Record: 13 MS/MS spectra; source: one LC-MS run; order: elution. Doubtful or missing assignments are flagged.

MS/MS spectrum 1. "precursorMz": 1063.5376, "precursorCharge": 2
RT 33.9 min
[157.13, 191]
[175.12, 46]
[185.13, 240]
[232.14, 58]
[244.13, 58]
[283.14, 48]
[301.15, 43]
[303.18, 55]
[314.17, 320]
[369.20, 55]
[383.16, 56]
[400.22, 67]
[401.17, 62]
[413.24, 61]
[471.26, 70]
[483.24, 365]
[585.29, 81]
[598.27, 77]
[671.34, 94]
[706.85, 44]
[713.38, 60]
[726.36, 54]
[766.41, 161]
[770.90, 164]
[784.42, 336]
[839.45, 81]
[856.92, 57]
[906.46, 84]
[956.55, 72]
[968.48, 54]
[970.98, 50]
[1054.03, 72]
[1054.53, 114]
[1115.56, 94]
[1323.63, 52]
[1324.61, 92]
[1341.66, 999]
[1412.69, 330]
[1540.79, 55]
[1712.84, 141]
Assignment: AIEVGDKAPEFELKDNHGR as its M+1 isotope (very strong, 99%)
Molecular formula: C92H145N27O31
Fragment assignments: a2 (157.13); y1 (175.12); b2 (185.13); y2 (232.14); int(DK) (244.13); int(GDK) (301.15); b3 (314.17); y3 (369.20); int(VGDK) (400.22); int(EVGD) (401.17); b4 (413.24); int(LKDN) (471.26); y4 (483.24); b6 (585.29); y5 (598.27); y11(2+) (671.34); y12(2+) (706.85); b7 (713.38); y6 (726.36); b8-18 (766.41); y13(2+) (770.90); b8 (784.42); y7 (839.45); y15(2+) (856.92); y16(2+) (906.46); y8 (968.48); y17(2+) (970.98); p-18(2+) (1054.03); p-17(2+) (1054.53); y9 (1115.56); y11-18 (1323.63); y11 (1341.66); y12 (1412.69); y13 (1540.79); y15 (1712.84)

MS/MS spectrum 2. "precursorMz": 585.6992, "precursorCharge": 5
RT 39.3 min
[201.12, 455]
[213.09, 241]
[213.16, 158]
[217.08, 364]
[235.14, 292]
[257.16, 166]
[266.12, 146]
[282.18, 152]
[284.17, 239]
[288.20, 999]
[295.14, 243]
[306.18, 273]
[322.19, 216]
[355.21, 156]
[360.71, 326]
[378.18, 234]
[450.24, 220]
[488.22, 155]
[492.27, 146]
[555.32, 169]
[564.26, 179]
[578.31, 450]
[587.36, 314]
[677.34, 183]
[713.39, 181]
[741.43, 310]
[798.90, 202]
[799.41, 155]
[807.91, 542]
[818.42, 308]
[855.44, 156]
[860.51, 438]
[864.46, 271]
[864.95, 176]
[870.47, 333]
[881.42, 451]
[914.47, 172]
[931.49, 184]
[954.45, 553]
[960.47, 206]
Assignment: AIHQQPDGSYVLSVDRIDTDGTTVAHK as its M+1 isotope (strong, 90%)
Molecular formula: C125H199N37O44
Fragment assignments: y2 (284.17); b3 (322.19); y3 (355.21); b4 (450.24); y5 (555.32); b5 (578.31); y7 (713.39); y15-18(2+) (798.90); y15(2+) (807.91); y16-18(2+) (855.44); y16(2+) (864.46); b17-18(2+) (931.49)

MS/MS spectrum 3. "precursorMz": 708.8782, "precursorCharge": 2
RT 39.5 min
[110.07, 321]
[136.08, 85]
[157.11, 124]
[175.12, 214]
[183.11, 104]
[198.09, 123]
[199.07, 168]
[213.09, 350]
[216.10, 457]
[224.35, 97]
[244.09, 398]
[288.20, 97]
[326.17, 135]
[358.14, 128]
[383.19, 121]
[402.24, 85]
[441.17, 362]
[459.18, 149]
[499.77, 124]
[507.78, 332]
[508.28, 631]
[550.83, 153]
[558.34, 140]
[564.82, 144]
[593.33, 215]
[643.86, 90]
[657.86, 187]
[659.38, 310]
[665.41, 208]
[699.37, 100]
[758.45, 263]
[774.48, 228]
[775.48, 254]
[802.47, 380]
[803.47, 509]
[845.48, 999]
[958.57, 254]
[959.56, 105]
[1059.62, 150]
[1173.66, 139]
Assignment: (+57.02)-GENTISVTGNVLR (moderate, 65%) / GE(+57.02)NTISVTGNVLR (very weak, 10%)
Same sequence; the site is what is uncertain.
Fragment assignments (top candidate): y1-18 (157.11); y1 (175.12); a2 (216.10); b2 (244.09); y2 (288.20); b3 (358.14); b4-18 (441.17); b4 (459.18); y5 (558.34); y6 (659.38); y7 (758.45); y8 (845.48); y9 (958.57); y10 (1059.62); y11 (1173.66)

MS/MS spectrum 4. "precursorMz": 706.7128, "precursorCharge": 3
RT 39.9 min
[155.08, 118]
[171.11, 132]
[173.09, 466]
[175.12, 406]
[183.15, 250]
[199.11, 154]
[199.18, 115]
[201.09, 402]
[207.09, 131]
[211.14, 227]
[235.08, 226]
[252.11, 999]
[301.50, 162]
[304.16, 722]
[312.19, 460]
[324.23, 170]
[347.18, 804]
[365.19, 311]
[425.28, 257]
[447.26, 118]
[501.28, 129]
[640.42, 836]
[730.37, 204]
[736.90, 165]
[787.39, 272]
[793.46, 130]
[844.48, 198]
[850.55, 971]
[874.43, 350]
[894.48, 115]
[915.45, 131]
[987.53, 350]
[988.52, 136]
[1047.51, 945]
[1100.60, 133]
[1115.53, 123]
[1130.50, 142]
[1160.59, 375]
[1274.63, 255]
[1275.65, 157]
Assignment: AEETTLAHNYHPLPVVVAR as its M+1 isotope (strong, 90%)
Molecular formula: C95H149N27O28
Fragment assignments: a2 (173.09); y1 (175.12); b2 (201.09); y6-17(2+) (312.19); y6 (640.42); y13(2+) (736.90); y14(2+) (793.46); y8 (850.55); b10 (1130.50)

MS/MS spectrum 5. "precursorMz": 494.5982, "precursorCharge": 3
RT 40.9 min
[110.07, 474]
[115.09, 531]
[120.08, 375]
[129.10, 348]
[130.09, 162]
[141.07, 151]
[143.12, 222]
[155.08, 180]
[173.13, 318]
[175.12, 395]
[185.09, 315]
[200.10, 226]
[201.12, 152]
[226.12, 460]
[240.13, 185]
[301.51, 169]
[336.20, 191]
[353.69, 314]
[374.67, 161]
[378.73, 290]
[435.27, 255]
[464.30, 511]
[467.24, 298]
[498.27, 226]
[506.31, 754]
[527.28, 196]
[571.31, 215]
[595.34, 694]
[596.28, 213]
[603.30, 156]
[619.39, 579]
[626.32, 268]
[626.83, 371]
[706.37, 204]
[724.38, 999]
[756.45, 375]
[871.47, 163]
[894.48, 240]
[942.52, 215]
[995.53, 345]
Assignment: GGPQAQADHLALFR as its M+1 isotope (strong, 90%)
Molecular formula: C65H101N21O19
Fragment assignments: imm(H) (110.07); imm(F) (120.08); y1 (175.12); y6(2+) (378.73); y3 (435.27); y4 (506.31); y9-17(2+) (527.28); y10(2+) (571.31); y5 (619.39); y11-17(2+) (626.83); y6 (756.45); y7 (871.47); y8 (942.52)

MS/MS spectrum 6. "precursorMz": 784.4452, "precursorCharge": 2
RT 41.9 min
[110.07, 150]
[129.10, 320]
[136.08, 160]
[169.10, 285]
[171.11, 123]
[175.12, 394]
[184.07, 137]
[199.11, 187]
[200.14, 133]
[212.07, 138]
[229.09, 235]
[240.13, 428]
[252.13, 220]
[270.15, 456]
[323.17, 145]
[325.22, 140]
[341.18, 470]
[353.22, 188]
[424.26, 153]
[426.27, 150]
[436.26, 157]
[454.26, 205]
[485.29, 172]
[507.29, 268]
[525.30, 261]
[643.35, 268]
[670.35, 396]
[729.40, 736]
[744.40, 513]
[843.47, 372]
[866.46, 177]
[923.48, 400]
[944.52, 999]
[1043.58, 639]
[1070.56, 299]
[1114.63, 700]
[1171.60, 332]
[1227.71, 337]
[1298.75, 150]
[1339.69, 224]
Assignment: TPAALAVTVTGTPAAAR (very strong, 99%)
Molecular formula: C68H118N20O22
Precursor error: +1.8 ppm
Fragment assignments: int(PA) (169.10); a2 (171.11); y1 (175.12); b2 (199.11); int(PAA) (240.13); b3-18 (252.13); b3 (270.15); b4-18 (323.17); b4 (341.18); int(PAAL) (353.22); a5 (426.27); b5-18 (436.26); b5 (454.26); y5 (485.29); b6-18 (507.29); b6 (525.30); y7 (643.35); y8 (744.40); y9 (843.47); y10 (944.52); y11 (1043.58); y12 (1114.63); y13 (1227.71); y14 (1298.75)

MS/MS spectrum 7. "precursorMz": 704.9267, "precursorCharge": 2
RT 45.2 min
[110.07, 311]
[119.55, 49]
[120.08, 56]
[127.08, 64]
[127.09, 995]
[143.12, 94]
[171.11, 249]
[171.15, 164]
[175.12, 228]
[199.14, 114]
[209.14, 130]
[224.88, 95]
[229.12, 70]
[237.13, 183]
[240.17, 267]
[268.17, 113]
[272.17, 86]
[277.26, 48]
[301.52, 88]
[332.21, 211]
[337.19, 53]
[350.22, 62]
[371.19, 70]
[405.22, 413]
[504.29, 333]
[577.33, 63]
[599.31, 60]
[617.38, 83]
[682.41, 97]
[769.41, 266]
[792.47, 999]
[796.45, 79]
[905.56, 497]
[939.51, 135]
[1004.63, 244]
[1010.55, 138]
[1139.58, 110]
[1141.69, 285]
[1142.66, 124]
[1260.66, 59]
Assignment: (+57.02)-PLHVLPAPAPALR (very weak, 35%)
Fragment assignments: imm(H) (110.07); a1 (127.09); y1 (175.12); int(HV-28) (209.14); int(HV) (237.13); a2 (240.17); b2 (268.17); int(PAPA) (337.19); int(LHV) (350.22); b3 (405.22); b4 (504.29); b5 (617.38); y8 (792.47); y9 (905.56); y10 (1004.63); y11 (1141.69)

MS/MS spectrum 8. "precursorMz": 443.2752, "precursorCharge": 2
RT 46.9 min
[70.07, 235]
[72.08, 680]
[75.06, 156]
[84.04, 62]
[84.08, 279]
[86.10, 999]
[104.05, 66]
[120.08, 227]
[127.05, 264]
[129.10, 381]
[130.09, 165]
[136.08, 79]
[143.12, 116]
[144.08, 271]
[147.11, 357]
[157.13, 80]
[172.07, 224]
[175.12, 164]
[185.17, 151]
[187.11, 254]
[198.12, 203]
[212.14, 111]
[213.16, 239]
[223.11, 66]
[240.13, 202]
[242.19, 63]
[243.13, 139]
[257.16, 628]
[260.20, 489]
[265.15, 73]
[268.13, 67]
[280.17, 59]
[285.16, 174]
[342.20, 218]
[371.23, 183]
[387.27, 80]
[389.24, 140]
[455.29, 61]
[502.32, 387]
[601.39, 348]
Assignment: (+57.02)-NLVLELK (strong, 90%)
Molecular formula: C40H72N10O12
Precursor error: +3.1 ppm
Fragment assignments: imm(V) (72.08); imm(E-18) (84.04); imm(K-17) (84.08); imm(L/I) (86.10); y1-18 (129.10); y1-17 (130.09); a1 (144.08); y1 (147.11); b1 (172.07); int(LV-28) (185.17); int(LV) (213.16); y2-18 (242.19); int(LE) (243.13); a2 (257.16); y2 (260.20); b2-17 (268.13); b2 (285.16); int(VLE) (342.20); y3-18 (371.23); y3 (389.24); int(LVLE) (455.29); y4 (502.32); y5 (601.39)

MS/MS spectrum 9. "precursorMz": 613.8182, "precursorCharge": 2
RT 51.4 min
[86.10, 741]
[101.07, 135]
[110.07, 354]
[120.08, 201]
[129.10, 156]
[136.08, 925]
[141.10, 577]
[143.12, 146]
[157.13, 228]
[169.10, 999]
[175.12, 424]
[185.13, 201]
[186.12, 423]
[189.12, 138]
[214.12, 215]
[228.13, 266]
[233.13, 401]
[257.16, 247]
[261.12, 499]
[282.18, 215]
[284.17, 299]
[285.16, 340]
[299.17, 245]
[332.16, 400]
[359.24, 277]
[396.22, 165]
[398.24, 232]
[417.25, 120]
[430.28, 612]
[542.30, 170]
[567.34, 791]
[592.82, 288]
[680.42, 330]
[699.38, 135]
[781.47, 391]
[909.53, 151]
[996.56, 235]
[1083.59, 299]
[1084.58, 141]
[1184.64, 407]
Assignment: no confident match

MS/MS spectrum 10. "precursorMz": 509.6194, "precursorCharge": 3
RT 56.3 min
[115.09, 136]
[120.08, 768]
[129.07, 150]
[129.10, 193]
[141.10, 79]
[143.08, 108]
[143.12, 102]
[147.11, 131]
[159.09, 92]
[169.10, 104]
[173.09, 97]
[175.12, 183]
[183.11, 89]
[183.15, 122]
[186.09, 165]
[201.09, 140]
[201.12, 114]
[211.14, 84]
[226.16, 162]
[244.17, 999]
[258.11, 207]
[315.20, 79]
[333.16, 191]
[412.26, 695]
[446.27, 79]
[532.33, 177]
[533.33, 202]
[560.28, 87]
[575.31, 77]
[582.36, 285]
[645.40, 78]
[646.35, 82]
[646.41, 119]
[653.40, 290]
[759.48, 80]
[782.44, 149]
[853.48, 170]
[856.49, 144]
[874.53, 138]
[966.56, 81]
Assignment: GAFGQVLAEAGLPAPK as its M+1 isotope (very strong, 99%)
Molecular formula: C70H112N18O20
Fragment assignments: imm(F) (120.08); b2 (129.07); y1-18 (129.10); int(PA-28) (141.10); y1 (147.11); int(PA) (169.10); int(AE-28) (173.09); int(LP-28) (183.15); int(GQ) (186.09); int(AE) (201.09); int(LP) (211.14); y2-18 (226.16); y2 (244.17); int(EAG) (258.11); y3 (315.20); b4 (333.16); y4 (412.26); b6 (560.28); y6 (582.36); y7 (653.40); y8 (782.44); y9 (853.48); y10 (966.56)

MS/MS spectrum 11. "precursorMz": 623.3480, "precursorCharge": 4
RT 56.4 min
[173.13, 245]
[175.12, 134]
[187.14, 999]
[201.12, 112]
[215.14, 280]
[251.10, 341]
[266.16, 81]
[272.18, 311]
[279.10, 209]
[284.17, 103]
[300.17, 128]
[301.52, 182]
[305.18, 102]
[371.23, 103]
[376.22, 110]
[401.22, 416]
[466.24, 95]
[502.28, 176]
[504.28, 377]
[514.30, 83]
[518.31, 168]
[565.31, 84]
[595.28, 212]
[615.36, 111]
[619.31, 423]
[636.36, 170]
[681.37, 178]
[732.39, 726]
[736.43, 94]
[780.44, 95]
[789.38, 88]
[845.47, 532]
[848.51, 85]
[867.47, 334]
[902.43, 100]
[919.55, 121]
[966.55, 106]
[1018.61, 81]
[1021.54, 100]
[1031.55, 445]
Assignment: TVAVVGTGTMGQGIAQVALVAGHPVR as its M+1 isotope (strong, 90%)
Molecular formula: C108H185N33O32S
Fragment assignments: a2 (173.13); y1 (175.12); b2 (201.12); b4 (371.23); y5 (565.31); y6 (636.36); y8 (848.51); y9 (919.55); y10 (1018.61)

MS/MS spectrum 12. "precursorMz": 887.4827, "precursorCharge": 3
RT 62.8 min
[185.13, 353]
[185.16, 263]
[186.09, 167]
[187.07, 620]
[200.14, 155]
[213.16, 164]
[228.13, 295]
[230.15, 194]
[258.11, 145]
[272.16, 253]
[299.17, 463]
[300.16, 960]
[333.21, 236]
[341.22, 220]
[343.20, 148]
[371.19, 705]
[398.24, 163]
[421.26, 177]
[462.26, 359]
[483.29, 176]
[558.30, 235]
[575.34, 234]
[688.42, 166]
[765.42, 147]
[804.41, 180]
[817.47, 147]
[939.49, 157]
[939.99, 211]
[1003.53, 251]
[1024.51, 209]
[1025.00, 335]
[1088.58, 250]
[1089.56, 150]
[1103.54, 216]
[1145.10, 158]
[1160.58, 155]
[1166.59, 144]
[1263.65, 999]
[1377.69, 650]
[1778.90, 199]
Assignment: GEIALANIVATTKNPYDAELIESVK as its M+1 isotope (very strong, 99%)
Molecular formula: C118H195N29O40
Fragment assignments: int(IA) (185.13); int(IV-28) (185.16); int(AN) (186.09); b2 (187.07); int(NI-28) (200.14); int(IV) (213.16); int(NI) (228.13); int(TK) (230.15); a3 (272.16); int(LAN) (299.17); b3 (300.16); y3 (333.21); a4 (343.20); b4 (371.19); int(ANIV) (398.24); y4 (462.26); y5 (575.34); y6 (688.42); b8-17 (765.42); y7 (817.47); y17(2+) (939.49); y17(2+) isotope (939.99); y9 (1003.53); y20(2+) (1088.58); y10 (1166.59); y11 (1263.65); y12 (1377.69)

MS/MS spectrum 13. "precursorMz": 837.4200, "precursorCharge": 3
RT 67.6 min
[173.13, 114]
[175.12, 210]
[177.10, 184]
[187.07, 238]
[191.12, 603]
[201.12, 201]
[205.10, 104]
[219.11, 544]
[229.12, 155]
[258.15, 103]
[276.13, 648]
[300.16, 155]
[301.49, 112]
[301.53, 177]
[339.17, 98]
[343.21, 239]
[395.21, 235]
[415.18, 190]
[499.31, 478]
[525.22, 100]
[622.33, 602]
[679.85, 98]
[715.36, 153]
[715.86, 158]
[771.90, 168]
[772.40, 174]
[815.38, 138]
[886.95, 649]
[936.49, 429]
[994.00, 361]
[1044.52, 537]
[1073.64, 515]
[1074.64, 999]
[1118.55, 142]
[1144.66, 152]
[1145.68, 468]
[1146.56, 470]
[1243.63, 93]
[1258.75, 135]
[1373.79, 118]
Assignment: FAGFTDVTELADAIAGVW(+31.99)DRPAR (strong, 85%)
Molecular formula: C112H168N30O36
Precursor error: +5.7 ppm
Fragment assignments: int(VT-28) (173.13); y1 (175.12); int(GF-28) (177.10); int(AD) (187.07); a2 (191.12); int(VT) (201.12); int(GF) (205.10); b2 (219.11); b3 (276.13); int(LAD) (300.16); y3 (343.21); y4 (499.31); y11(2+) (622.33); y12(2+) (679.85); y13(2+) (715.36); y13(2+) isotope (715.86); y14(2+) (771.90); y14(2+) isotope (772.40); y6-17 (815.38); y16(2+) (886.95); y17(2+) (936.49); y18(2+) (994.00); y19(2+) (1044.52); y21(2+) (1146.56)

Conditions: The sample is from Streptomyces peucetius subsp. caesius. Biomass lysed in SDS buffer, chloroform-methanol precipitation, RapiGest, DTT/iodoacetamide, trypsin digestion, StageTip C18 desalting; nanoLC (HSS T3 C18) on Q Exactive HF, positive DDA, MaxQuant LFQ. The protein sample was treated with trypsin for digestion. Which instrument and fragmentation? Q Exactive HF and HCD.